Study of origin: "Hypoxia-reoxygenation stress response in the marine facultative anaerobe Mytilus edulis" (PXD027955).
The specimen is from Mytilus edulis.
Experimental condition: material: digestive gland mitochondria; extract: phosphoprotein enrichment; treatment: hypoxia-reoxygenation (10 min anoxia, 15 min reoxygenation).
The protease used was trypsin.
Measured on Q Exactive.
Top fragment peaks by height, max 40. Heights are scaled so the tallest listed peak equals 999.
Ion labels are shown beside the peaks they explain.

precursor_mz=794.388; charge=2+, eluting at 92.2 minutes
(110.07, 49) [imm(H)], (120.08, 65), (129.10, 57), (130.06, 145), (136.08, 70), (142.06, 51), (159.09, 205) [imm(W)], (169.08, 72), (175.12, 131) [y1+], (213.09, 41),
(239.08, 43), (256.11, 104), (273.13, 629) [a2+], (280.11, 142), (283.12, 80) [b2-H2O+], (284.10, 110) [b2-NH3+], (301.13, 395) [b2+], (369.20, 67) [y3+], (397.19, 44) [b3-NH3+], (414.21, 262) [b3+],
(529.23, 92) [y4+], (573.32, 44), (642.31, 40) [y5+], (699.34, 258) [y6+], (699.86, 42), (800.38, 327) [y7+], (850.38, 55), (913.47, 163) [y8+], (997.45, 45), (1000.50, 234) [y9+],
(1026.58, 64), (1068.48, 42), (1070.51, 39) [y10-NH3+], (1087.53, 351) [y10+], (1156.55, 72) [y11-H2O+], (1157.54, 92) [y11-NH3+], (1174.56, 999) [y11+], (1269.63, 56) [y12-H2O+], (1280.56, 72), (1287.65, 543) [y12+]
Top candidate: NWLSSSLTGLC[+57.0215]GHR (firm)
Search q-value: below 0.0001 | Order not fixed by the main ion series: N1-W2, G12-H13